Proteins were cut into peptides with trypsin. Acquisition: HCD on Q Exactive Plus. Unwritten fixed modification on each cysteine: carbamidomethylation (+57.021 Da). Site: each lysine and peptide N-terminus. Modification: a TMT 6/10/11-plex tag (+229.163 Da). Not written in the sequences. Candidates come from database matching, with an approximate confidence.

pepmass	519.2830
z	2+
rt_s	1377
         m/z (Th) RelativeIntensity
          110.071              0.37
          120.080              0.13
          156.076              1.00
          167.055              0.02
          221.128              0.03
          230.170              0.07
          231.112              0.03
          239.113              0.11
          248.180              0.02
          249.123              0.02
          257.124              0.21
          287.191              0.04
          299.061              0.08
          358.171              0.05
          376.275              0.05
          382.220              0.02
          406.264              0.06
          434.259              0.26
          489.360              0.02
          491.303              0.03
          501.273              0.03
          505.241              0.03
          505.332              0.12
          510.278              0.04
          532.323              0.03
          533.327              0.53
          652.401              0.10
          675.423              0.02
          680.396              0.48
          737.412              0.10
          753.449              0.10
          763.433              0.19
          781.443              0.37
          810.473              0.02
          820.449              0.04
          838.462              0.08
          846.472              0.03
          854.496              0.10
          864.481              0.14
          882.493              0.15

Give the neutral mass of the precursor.
It comes to 1036.551 Da, via (m/z − 1.00728) × 2.

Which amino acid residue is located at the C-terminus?
That is histidine (H).

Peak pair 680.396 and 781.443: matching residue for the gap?
The two peaks differ by 101.047; this matches threonine (T), residue mass 101.048.

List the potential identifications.
GFVFTTH
Confidence in the match: 99%

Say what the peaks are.
156.076 (y1), 257.124 (y2), 358.171 (y3), 505.241 (y4), 287.191 (b1), 434.259 (b2), 533.327 (b3), 680.396 (b4), 781.443 (b5), 882.493 (b6), 239.113 (y2-18), 763.433 (b5-18), 864.481 (b6-18), 406.264 (a2), 505.332 (a3), 652.401 (a4), 753.449 (a5), 854.496 (a6), 510.278 (prec-18^2), 221.128 (FT-28 internal), 231.112 (FT-18 internal), 249.123 (FT internal), 110.071 (imm H), 120.080 (imm F), 230.170 (tag ion)

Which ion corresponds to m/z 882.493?
What appears at m/z 882.493 is b6, namely the first 6 residues (GFVFTT), charge 1+.

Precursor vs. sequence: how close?
Calc. m/z 519.2845, error -2.9 ppm.